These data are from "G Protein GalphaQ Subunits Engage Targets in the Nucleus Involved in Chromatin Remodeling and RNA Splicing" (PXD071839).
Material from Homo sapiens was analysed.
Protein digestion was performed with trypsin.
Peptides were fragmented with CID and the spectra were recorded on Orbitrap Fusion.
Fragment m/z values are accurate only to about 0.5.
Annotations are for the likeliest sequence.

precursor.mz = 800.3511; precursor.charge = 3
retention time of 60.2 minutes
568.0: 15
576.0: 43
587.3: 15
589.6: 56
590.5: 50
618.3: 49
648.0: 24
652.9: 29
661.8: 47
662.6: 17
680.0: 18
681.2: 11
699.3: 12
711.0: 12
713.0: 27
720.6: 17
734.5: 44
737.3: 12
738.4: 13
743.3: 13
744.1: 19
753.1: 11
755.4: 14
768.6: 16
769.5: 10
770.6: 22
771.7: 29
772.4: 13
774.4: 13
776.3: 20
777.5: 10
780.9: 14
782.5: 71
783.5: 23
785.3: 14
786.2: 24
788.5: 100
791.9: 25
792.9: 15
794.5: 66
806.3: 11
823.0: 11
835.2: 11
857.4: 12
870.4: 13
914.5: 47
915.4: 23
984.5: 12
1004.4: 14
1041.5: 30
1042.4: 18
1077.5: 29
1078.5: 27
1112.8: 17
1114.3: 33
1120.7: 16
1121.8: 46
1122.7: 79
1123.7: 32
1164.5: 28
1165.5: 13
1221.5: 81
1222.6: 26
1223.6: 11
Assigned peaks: 857.4 y9 | 914.5 y10 | 1077.5 y11 | 1164.5 y12 | 1221.5 y13 | 680.0 y14^2 | 737.3 y16^2 | 1004.4 y23^2 | 699.3 b4 | 870.4 b7 | 984.5 b9 | 1041.5 b10 | 618.3 b12^2 | 661.8 b13^2 | 743.3 b14^2 | 738.4 b5-H2O | 734.5 b14-H2O^2 | 915.4 y10 M+1 | 1042.4 b10 M+1 | 1165.5 y12 M+1 | 1222.6 y13 M+1
Shortlist:
  (tmtpro)-SYGSGGGGGGHGSYGSGSSSGGYR, firm, 99%
Modified residues: a TMTpro tag on the N-terminus
Monoisotopic mass: 2398.0495 Da
Share of listed intensity explained: 33%
Bond coverage: 11 of 23
Protein match: Keratin, type II cytoskeletal 1 (KRT1, P04264)
Position in protein: 565-588
Protein's organism: Homo sapiens
Termini: one end was not made by the enzyme